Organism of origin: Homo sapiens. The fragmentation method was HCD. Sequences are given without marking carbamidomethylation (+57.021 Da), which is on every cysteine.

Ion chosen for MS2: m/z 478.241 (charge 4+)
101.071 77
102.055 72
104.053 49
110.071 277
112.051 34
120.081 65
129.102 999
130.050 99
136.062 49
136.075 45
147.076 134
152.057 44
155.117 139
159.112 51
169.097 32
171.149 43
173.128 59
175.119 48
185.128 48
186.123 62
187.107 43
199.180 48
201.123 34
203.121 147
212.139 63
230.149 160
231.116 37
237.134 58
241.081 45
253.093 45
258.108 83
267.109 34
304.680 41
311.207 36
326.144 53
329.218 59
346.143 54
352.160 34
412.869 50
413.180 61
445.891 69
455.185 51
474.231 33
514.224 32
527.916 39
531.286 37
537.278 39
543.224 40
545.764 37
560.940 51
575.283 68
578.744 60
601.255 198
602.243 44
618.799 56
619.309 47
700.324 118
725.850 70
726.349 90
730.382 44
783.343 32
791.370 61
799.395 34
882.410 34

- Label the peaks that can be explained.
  {"147.076": "y1", "413.180": "y3", "514.224": "y4", "601.255": "y5", "700.324": "y6", "799.395": "y7", "618.799": "y11(2+)", "412.869": "y11(3+)", "445.891": "y12(3+)", "725.850": "y13(2+)", "791.370": "y14(2+)", "527.916": "y14(3+)", "560.940": "y15(3+)", "230.149": "b2", "329.218": "b3", "575.283": "b5", "130.050": "y1-NH3", "258.108": "y2-H2O", "212.139": "b2-H2O", "311.207": "b3-H2O", "326.144": "int(STH)", "346.143": "int(VMD)", "352.160": "int(DVH)", "455.185": "int(STHE)", "101.071": "immonium Q", "102.055": "immonium E", "104.053": "immonium M", "110.071": "immonium H", "726.349": "y13(2+)+i"}

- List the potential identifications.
  TKVMDVHDGKVVSTHEQ
Confidence in the match: firm